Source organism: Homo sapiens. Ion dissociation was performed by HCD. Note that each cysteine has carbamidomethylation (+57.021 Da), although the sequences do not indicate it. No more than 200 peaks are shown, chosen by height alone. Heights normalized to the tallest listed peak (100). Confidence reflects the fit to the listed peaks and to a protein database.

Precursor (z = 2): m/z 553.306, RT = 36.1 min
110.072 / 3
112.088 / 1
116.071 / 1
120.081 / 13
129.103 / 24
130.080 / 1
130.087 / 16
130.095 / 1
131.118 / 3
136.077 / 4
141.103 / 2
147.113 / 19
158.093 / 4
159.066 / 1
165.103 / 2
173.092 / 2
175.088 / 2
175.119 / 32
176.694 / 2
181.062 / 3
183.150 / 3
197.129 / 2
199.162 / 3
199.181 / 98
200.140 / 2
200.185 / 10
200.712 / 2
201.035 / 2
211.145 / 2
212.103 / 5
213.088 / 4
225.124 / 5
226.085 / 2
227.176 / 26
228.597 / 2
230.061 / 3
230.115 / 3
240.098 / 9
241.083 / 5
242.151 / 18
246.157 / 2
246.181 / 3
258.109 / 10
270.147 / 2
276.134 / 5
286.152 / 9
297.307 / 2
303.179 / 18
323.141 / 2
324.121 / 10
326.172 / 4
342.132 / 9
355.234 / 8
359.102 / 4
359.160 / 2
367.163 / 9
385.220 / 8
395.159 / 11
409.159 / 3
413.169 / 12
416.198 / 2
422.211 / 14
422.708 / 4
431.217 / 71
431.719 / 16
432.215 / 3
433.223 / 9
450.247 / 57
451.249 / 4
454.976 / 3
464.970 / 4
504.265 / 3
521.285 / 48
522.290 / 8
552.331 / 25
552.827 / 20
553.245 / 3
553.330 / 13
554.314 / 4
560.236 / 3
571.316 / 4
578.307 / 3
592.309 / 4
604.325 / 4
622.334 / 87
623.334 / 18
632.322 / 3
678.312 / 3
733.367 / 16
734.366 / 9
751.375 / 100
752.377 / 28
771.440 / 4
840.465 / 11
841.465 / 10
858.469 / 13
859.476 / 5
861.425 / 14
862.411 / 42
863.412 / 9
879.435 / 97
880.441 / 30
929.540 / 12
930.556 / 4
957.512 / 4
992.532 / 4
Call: LLQETAFQR
Match confidence: confident, 99%
Modified residues: none | Calculated mass: 1104.5928 Da | Share of listed intensity explained: 71% | Cleavages seen: 7 of 8 | Taxon: Homo sapiens | Residues whose order the peaks leave open: none
Peaks accounted for: 112.09 imm. R-NH3; 120.08 imm. F; 158.09 y_1-NH3; 173.09 internal TA; 175.12 y_1; 199.18 a_2; 200.19 a_2 isotope; 227.18 b_2; 230.12 internal QE-CO; 240.10 internal QE-H2O; 242.15 internal LQ; 258.11 internal QE; 276.13 internal FQ; 286.15 y_2-NH3; 303.18 y_2; 355.23 b_3; 359.16 internal QET; 431.22 y_7-H2O++; 431.72 y_7-H2O++ isotope; 433.22 y_3-NH3; 450.25 y_3; 451.25 y_3 isotope; 521.29 y_4; 522.29 y_4 isotope; 604.33 y_5-H2O; 622.33 y_5; 623.33 y_5 isotope; 733.37 y_6-H2O; 734.37 y_6-H2O isotope; 751.38 y_6; 752.38 y_6 isotope; 861.43 y_7-H2O; 862.41 y_7-NH3; 863.41 y_7-NH3 isotope; 879.44 y_7; 880.44 y_7 isotope